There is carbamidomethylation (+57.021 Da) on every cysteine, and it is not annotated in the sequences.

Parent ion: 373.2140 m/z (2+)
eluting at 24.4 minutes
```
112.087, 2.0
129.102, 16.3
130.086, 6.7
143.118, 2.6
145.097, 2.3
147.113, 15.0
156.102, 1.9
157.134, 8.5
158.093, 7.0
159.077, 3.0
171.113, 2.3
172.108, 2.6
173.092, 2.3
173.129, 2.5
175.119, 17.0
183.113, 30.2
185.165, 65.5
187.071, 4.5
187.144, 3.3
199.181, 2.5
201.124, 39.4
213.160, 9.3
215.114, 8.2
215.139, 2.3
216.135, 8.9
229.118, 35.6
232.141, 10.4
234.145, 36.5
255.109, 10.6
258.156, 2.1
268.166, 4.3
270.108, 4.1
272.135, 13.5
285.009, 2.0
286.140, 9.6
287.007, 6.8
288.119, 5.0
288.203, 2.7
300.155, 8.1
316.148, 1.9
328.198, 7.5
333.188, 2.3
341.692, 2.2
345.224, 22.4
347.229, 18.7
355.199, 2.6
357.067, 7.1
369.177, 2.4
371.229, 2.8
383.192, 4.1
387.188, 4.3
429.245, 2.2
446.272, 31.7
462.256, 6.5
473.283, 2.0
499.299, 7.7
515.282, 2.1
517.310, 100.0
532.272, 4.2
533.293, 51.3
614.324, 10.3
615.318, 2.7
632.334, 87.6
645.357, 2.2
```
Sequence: LDATLGR
Confidence: 99%
Modified residues: none; Elemental formula: C31H56N10O11; Theoretical neutral mass: 744.4130 Da; Precursor error: +0.6 ppm; Share of listed intensity explained: 54%; Bond coverage: 6 of 6; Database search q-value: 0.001
Ions assigned: imm R-NH3 (112.087); int. LG-CO (143.118); int. AT-CO (145.097); y(1)-NH3+ (158.093); int. DA-CO (159.077); int. LG (171.113); int. AT (173.092); y(1)+ (175.119); int. DA (187.071); int. TL-CO (187.144); a(2)+ (201.124); y(2)-NH3+ (215.114); int. TL (215.139); b(2)+ (229.118); y(2)+ (232.141); int. DAT-H2O (270.108); int. DAT (288.119); b(3)+ (300.155); y(3)-NH3+ (328.198); y(3)+ (345.224); b(4)-H2O+ (383.192); y(4)-NH3+ (429.245); y(4)+ (446.272); y(5)-H2O+ (499.299); y(5)+ (517.310); y(6)-H2O+ (614.324); y(6)+ (632.334)

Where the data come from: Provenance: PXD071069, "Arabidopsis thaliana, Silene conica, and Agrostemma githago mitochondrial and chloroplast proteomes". Sample conditions: organism: Arabidopsis thaliana; strain: Col-0; material: purified chloroplasts from rosette leaves; time: about 9 weeks after sowing; medium: potting mix, short day (10 h light); extract: PreOmics iST lysis, S-trap tryptic digest. Digestion: trypsin. Instrument and fragmentation method: Q Exactive HF, HCD.